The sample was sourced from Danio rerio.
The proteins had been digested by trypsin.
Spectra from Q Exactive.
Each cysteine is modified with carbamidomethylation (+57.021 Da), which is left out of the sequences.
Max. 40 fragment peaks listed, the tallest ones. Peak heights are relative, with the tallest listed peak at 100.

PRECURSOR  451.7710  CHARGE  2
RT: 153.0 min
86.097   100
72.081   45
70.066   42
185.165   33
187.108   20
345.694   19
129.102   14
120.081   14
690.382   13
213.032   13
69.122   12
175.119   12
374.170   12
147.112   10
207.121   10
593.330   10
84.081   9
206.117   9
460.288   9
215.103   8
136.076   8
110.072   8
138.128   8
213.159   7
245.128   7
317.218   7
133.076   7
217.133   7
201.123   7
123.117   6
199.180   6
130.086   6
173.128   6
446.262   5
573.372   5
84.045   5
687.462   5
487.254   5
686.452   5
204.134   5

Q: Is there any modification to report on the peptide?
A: Negative.

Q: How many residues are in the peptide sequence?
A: The peptide is 8 residues long.

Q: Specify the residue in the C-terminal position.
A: K, that is, lysine.

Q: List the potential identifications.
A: VLPFELGK
Conf.: 0.99
Competing matches: nothing close

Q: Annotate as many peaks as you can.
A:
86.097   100 [imm. L/I]
72.081   45 [imm. V]
70.066   42 [imm. P]
185.165   33 [a2]
187.108   20 [y2-NH3]
345.694   19 [y6²⁺]
129.102   14 [y1-H2O]
120.081   14 [imm. F]
690.382   13 [y6]
213.032   13 [unknown]
69.122   12 [unknown]
175.119   12 [unknown]
374.170   12 [internal PFE]
147.112   10 [y1]
207.121   10 [unknown]
593.330   10 [y5]
84.081   9 [imm. K-NH3]
206.117   9 [unknown]
460.288   9 [unknown]
215.103   8 [unknown]
136.076   8 [unknown]
110.072   8 [unknown]
138.128   8 [unknown]
213.159   7 [b2]
245.128   7 [internal PF]
317.218   7 [y3]
133.076   7 [unknown]
217.133   7 [internal PF-CO]
201.123   7 [unknown]
123.117   6 [unknown]
199.180   6 [unknown]
130.086   6 [y1-NH3]
173.128   6 [unknown]
446.262   5 [y4]
573.372   5 [unknown]
84.045   5 [imm. E-H2O]
687.462   5 [unknown]
487.254   5 [internal LPFE]
686.452   5 [unknown]
204.134   5 [y2]